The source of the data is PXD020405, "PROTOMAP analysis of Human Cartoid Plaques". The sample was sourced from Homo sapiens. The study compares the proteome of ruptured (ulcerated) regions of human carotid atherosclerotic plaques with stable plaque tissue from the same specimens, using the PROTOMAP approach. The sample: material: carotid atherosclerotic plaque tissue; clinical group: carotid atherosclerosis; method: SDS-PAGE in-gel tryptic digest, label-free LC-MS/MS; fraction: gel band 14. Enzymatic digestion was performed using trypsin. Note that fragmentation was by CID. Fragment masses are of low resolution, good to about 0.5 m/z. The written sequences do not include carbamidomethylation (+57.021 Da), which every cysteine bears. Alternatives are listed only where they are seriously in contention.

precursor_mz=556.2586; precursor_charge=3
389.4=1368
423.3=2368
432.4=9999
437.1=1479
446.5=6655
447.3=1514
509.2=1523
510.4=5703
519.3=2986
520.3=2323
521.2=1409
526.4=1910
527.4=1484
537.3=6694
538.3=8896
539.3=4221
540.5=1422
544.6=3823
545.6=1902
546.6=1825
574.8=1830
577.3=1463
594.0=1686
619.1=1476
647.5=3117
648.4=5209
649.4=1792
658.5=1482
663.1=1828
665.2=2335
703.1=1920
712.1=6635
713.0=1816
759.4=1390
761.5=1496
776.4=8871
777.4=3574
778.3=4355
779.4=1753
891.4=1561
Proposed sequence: DEEKM[+15.9949]ELQEMQLK
Conf.: about even
Lower-ranked matches: DEEKM[+15.9949]EIQEMQLK, about even
Mass alone cannot separate the I and L versions.
Measured neutral mass: 1665.754 Da
Explained peaks (first sequence): 776.4 is y6 or y12^2, 446.5 is b7^2, 712.1 is y11^2, 648.4 is y5, 778.3 is b6, 647.5 is y10^2, 519.3 is y4, 779.4 is b6+i, 891.4 is b7, 759.4 is y6-NH3